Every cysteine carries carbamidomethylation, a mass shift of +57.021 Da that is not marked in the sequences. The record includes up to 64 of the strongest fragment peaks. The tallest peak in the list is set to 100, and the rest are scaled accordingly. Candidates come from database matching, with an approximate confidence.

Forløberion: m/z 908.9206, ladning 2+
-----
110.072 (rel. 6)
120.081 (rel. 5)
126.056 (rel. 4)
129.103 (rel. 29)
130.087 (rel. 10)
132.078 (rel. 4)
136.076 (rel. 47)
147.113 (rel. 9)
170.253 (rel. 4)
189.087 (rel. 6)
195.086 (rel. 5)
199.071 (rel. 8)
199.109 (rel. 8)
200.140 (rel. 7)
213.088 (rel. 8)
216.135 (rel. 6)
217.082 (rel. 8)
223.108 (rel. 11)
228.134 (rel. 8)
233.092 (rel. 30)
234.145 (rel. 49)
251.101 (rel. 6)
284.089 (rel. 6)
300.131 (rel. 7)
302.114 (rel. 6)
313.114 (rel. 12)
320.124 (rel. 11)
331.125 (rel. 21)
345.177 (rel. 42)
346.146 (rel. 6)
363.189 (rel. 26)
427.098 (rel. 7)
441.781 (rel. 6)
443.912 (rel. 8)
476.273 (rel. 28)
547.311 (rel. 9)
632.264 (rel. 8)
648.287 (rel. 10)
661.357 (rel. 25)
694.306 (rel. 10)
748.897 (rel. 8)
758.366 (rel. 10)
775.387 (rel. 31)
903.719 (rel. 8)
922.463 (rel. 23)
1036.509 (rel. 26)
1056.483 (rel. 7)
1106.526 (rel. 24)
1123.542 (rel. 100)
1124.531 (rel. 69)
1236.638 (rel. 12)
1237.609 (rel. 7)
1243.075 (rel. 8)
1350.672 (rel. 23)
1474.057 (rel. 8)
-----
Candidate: YSSENISNFNNALESK - 0.99
PTMs: none; Calculated monoisotopic mass: 1815.8275 Da; Share of listed intensity explained: 76%; Backbone bonds with an ion: 13 of 15; Protein match: PDZ and LIM domain protein 1 (PDLIM1, O00151); Protein's organism: Homo sapiens; Precursor neutral mass: 1815.827 Da; Stretches of unproven order: Y1-S2, S3-E4
Peak assignments: 147.11 [y1]; 234.15 [y2]; 363.19 [y3]; 476.27 [y4]; 547.31 [y5]; 661.36 [y6]; 775.39 [y7]; 922.46 [y8]; 1036.51 [y9]; 1123.54 [y10]; 1236.64 [y11]; 1350.67 [y12]; 251.10 [b2]; 694.31 [b6]; 129.10 [y1-H2O]; 130.09 [y1-NH3]; 216.14 [y2-H2O]; 345.18 [y3-H2O]; 758.37 [y7-NH3]; 1106.53 [y10-NH3]; 233.09 [b2-H2O]; 320.12 [b3-H2O]; 223.11 [a2]; 189.09 [int. SE-CO]; 199.07 [int. SE-H2O]; 200.14 [int. NI-CO]; 217.08 [int. SE]; 228.13 [int. NI]; 300.13 [int. NNA]; 313.11 [int. SEN-H2O]; 331.13 [int. SEN]; 120.08 [Imm-F]; 136.08 [Imm-Y]

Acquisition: Taxonomy: Homo sapiens. Acquired with HCD fragmentation.